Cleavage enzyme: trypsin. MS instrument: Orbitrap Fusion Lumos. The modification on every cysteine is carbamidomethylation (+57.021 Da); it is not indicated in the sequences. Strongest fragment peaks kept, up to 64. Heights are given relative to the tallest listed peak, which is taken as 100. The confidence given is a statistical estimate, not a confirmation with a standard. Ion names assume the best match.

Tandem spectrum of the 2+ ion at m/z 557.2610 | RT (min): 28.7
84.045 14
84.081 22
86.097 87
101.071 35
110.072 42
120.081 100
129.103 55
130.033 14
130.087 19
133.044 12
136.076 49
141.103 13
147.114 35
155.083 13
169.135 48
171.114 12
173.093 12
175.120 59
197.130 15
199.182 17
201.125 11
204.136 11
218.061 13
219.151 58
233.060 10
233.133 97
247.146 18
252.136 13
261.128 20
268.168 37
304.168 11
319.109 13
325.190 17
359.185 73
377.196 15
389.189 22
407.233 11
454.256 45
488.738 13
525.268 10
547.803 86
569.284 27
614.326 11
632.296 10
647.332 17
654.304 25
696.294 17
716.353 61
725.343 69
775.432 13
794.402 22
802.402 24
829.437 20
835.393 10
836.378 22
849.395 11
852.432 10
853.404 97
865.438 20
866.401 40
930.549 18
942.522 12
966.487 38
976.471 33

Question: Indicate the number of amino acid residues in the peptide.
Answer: 8 residues long.

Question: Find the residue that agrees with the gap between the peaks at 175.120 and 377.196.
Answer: The gap equals 202.076 and corresponds to tryptophan (W) with oxidation, which has a residue mass of 202.074.

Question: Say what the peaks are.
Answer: 84.045 is imm. Q-NH3 | 86.097 is imm. L/I | 101.071 is imm. Q | 136.076 is imm. Y | 175.120 is y_1 | 197.130 is b_2-CH4SO | 233.133 is a_2 | 261.128 is b_2 | 325.190 is b_3-CH4SO | 359.185 is y_2-H2O | 377.196 is y_2 | 389.189 is b_3 | 525.268 is precursor-CH4SO++ | 654.304 is y_4 | 725.343 is y_5 | 836.378 is y_6-NH3 | 853.404 is y_6 | 966.487 is y_7

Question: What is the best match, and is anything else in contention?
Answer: M[+15.9949]LQANYW[+15.9949]R
How sure: fairly high